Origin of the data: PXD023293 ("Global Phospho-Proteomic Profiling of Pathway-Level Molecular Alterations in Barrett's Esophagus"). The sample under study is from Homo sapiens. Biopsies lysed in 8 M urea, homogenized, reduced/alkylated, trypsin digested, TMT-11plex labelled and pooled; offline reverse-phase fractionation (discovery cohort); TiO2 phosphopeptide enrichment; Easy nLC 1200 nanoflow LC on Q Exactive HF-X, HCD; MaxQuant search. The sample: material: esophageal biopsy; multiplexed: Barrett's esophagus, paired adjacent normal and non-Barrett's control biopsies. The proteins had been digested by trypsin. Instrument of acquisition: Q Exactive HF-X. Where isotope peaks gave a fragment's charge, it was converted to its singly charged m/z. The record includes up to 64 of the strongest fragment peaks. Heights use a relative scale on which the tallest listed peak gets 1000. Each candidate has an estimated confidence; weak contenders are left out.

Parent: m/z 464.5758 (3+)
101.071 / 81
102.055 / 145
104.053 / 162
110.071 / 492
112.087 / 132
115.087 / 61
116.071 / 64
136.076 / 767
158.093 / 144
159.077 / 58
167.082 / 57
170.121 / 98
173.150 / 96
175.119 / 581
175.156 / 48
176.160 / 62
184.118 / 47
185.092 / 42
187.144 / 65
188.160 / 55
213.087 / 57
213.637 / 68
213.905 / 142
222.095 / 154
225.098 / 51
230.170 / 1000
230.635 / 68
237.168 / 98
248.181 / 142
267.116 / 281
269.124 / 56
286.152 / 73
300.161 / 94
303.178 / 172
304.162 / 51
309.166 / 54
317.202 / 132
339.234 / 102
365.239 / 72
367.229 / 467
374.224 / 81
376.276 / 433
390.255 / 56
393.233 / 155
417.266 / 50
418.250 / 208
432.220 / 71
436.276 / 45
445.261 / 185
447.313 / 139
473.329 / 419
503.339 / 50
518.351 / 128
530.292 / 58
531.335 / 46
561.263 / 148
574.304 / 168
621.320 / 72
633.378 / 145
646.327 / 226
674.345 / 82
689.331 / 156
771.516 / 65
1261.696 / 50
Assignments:
101.071,Q immonium
102.055,E immonium
110.071,H immonium
112.087,R-NH3 immonium
136.076,Y immonium
158.093,y1-NH3
175.119,y1
184.118,b1++
230.170,whole tag
286.152,y2-NH3
300.161,b3-H2O++
303.178,y2
309.166,b3++
339.234,a1
367.229,b1
432.220,y3
530.292,b2
561.263,y4
674.345,y5
Peptide matches: {"(tmt)-HYSTLEEQR": "high"}
Modified residues: a TMT 6/10/11-plex tag on the N-terminus | Formula: C57[13C]4H95N16[15N]O20 | Calculated monoisotopic mass: 1390.7044 Da | Mass error: +0.9 ppm | Matched intensity: 48% | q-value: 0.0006 | From protein: Golgin subfamily A member 1 (GOLGA1, Q92805) | Position in protein: 236-244 | Order not shown by the fragments: none